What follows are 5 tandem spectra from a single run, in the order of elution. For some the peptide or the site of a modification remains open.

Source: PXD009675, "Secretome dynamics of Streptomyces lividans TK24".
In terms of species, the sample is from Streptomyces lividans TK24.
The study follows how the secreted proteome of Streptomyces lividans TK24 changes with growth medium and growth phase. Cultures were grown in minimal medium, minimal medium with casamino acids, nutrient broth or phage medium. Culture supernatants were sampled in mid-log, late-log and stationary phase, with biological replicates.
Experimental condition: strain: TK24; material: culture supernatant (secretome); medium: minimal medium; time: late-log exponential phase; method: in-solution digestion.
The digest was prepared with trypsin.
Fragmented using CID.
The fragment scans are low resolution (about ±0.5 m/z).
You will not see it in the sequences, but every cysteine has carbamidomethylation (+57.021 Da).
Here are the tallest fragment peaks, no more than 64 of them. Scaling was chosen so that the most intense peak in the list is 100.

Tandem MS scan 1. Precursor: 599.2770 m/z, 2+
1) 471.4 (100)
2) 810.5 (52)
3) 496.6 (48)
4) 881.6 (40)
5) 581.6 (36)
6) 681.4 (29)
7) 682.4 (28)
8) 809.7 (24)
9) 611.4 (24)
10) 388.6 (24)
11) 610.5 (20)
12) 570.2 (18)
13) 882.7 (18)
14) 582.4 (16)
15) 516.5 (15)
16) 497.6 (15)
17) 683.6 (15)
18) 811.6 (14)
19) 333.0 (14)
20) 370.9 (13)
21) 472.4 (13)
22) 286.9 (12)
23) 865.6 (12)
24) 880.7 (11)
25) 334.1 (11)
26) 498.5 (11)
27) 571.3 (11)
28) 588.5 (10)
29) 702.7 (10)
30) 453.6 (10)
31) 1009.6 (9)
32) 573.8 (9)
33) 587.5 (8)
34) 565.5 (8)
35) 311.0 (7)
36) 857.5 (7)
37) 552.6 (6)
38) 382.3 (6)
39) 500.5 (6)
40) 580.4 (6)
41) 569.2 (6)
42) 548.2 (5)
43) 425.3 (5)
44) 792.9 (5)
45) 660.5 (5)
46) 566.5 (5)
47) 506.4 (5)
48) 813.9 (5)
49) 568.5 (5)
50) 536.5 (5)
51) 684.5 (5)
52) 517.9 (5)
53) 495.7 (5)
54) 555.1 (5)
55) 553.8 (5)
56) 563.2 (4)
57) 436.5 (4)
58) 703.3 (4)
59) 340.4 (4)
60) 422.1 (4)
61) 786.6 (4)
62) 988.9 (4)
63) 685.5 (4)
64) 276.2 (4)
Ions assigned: 276.2 y2 | 388.6 b4 | 496.6 y4 | 497.6 y4 isotope | 516.5 b5 | 587.5 b6 | 611.4 y5 | 810.5 y7 | 811.6 y7 isotope | 865.6 b8 | 881.6 y8 | 882.7 y8 isotope | 1009.6 y9
First choice: TSQAQAN(deam)YGTR
Reliability: 0.95
Runners-up: none
Mods: deamidation on N7 | Molecular formula: C48H76N16O20 | Theoretical neutral mass: 1196.5422 Da | Error: -2.3 ppm | Explained intensity: 33% | Bonds covered: 8 of 10 | Protein: Secreted protein (SLIV_27025, A0ABN4E7D2) | Neutral mass: 1196.539 Da

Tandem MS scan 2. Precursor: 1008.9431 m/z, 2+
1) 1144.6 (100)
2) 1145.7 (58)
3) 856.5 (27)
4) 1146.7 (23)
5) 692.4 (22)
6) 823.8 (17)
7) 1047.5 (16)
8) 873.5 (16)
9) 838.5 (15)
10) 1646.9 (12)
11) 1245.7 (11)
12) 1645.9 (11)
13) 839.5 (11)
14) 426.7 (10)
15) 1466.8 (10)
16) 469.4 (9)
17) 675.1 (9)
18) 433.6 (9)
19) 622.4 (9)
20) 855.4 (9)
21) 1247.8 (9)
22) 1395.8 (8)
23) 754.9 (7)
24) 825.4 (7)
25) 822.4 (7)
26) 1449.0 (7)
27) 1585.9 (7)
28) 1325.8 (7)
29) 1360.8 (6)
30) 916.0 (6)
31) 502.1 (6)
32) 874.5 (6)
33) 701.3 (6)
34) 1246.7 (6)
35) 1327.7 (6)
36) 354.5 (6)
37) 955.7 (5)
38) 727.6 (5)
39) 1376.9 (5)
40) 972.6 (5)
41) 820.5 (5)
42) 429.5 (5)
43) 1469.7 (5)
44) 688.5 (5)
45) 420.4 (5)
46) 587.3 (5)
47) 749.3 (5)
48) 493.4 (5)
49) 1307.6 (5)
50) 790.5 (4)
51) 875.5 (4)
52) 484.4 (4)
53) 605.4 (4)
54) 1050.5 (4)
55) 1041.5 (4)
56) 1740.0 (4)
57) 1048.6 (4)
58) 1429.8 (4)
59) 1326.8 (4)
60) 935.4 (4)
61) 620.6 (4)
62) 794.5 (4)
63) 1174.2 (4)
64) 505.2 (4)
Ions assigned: 469.4 b5 | 605.4 y6 | 692.4 y7 | 823.8 y16^2+ | 855.4 b9-H2O | 856.5 b9-NH3 | 873.5 b9 | 874.5 b9 isotope | 916.0 y18^2+ | 1047.5 y10 | 1048.6 y10 isotope | 1050.5 b11-NH3 | 1144.6 y11 | 1145.7 y11 isotope | 1245.7 y12 | 1246.7 y12 isotope | 1307.6 b13-H2O | 1360.8 y13 | 1395.8 b14-NH3 | 1429.8 y14-H2O | 1466.8 b15-NH3 | 1645.9 y16 | 1646.9 y16 isotope
First choice: ADNAPTSDTPPEESATGNSR
Reliability: 0.99
Runners-up: none
Mods: none | Molecular formula: C79H125N25O37 | Theoretical neutral mass: 2015.8668 Da | Error: +2.4 ppm | Explained intensity: 58% | Bonds covered: 9 of 19 | Protein: Secreted protein (SLIV_27710, A0ABN4E061) | Neutral mass: 2015.872 Da | Termini: one end was not made by the enzyme

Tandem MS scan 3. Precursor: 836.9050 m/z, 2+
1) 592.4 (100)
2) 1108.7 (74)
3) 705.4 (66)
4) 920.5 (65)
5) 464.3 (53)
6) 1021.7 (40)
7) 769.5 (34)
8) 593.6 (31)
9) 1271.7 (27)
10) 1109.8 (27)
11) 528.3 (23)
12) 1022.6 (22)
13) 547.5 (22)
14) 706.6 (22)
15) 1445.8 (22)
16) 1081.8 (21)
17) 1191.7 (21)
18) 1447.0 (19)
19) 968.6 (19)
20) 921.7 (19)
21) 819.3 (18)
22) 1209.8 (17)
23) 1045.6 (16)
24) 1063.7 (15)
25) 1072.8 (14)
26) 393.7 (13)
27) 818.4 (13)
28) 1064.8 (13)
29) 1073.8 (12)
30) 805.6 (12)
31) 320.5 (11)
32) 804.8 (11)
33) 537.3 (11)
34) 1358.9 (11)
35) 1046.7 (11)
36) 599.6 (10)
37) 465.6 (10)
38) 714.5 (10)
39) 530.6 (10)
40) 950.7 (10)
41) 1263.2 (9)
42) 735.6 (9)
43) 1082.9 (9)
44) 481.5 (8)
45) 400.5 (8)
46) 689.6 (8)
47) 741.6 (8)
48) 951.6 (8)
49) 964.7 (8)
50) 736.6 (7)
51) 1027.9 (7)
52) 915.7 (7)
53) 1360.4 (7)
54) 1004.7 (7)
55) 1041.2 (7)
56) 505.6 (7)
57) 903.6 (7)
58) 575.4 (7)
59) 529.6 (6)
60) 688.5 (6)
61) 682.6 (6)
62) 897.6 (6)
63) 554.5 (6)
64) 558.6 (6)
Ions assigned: 464.3 y4 | 537.3 a5 | 547.5 b5-H2O | 575.4 y5-NH3 | 592.4 y5 | 593.6 y5 isotope | 688.5 y6-NH3 | 705.4 y6 | 706.6 y6 isotope | 903.6 y8-NH3 | 920.5 y8 | 921.7 y8 isotope | 950.7 b9-H2O | 968.6 b9 | 1004.7 y9-NH3 | 1021.7 y9 | 1022.6 y9 isotope | 1063.7 b10-H2O | 1064.8 b10-H2O isotope | 1081.8 b10 | 1082.9 b10 isotope | 1108.7 y10 | 1109.8 y10 isotope | 1191.7 b11-H2O | 1209.8 b11 | 1271.7 y11 | 1358.9 y12 | 1445.8 y13 | 1447.0 y13 isotope
First choice: VQSSYSTSQIQAM(ox)AR
Reliability: 0.99
Runners-up: none
Mods: oxidation on M13 | Molecular formula: C68H113N21O26S | Theoretical neutral mass: 1671.7886 Da | Error: +4.1 ppm | Explained intensity: 68% | Bonds covered: 9 of 14 | Protein: Transglycosylase SLT domain-containing protein (SLIV_13240, A0ABN4DS43) | Neutral mass: 1671.795 Da | Termini: one end was not made by the enzyme

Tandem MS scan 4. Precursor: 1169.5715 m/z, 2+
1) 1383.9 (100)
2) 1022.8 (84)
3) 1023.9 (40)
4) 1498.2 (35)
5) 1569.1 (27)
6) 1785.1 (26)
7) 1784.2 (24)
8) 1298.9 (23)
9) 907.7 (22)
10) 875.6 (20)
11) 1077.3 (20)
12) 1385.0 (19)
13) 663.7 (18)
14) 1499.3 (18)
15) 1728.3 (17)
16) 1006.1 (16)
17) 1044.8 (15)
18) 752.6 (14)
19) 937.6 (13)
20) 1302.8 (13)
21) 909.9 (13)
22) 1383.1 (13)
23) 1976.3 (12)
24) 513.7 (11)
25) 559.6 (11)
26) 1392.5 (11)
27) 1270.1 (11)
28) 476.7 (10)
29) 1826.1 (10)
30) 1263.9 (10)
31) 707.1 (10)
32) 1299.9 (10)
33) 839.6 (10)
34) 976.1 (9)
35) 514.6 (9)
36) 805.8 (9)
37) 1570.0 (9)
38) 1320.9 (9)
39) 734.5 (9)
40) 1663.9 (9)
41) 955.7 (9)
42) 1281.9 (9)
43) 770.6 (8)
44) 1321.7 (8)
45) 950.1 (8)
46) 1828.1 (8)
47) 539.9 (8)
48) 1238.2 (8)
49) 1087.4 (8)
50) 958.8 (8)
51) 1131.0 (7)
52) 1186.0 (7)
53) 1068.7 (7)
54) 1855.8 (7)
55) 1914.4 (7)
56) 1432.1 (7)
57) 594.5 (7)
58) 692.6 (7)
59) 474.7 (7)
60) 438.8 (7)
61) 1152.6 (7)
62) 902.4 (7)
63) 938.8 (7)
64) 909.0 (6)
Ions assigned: 476.7 y4 | 594.5 b7-H2O | 692.6 y12^2+ | 752.6 b9-H2O | 770.6 b9 | 907.7 y8 | 938.8 b11-NH3 | 955.7 b11 | 1022.8 y9 | 1023.9 y9 isotope | 1186.0 y10 | 1298.9 b14-H2O | 1383.9 y12 | 1385.0 y12 isotope | 1432.1 b15 | 1569.1 y14 | 1570.0 y14 isotope | 1784.2 y17 | 1785.1 y17 isotope | 1976.3 b20
First choice: SVPISAGSAANPTYN(deam)GQM(ox)VISEK
Reliability: 0.80
Runners-up: none
Neutral mass: 2337.128 Da

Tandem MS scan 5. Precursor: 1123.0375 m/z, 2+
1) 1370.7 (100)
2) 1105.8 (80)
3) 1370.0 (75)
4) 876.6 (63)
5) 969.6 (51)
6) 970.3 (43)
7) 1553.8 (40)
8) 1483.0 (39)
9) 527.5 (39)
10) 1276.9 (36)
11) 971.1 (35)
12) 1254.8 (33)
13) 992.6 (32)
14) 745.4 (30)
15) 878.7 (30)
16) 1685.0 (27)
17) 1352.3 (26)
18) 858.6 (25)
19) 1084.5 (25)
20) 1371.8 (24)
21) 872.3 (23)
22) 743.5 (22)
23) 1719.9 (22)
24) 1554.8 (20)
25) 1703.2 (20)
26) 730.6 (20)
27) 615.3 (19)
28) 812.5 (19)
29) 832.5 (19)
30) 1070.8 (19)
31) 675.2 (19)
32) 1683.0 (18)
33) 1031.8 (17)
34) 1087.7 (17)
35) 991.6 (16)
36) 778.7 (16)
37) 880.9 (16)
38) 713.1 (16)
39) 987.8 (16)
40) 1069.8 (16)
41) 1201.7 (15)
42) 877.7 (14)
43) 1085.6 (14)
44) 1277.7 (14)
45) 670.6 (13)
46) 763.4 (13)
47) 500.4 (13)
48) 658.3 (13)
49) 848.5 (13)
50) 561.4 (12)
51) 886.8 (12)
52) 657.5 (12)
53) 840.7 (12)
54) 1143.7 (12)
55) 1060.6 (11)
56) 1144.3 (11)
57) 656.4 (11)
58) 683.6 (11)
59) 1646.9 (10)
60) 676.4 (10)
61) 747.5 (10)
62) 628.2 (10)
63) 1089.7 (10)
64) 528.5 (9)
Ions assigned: 527.5 y5 | 528.5 y5 isotope | 628.2 y12^2+ | 656.4 y6 | 675.2 b6-NH3 | 676.4 b6-NH3 isotope | 743.5 y7 | 745.4 b7-H2O | 763.4 b7 | 848.5 a8 | 858.6 b8-H2O | 872.3 y8 | 876.6 b8 | 877.7 b8 isotope | 969.6 y9 | 991.6 b9 | 1084.5 y10 | 1085.6 y10 isotope | 1143.7 b11-H2O | 1254.8 y12 | 1276.9 b12 | 1370.0 y13 | 1483.0 y14 | 1553.8 y15 | 1554.8 y15 isotope | 1683.0 y16
First choice: YGLTQEAIN(deam)GLDPESEPSPAR
Reliability: 0.99
Runners-up: none
Mods: deamidation on N9 | Molecular formula: C96H149N25O37 | Theoretical neutral mass: 2244.0546 Da | Error: +2.6 ppm | Explained intensity: 45% | Bonds covered: 11 of 20 | Protein: ABC-transporter metal-binding lipoprotein (SLIV_25160, A0ABM5R6K6) | Neutral mass: 2244.060 Da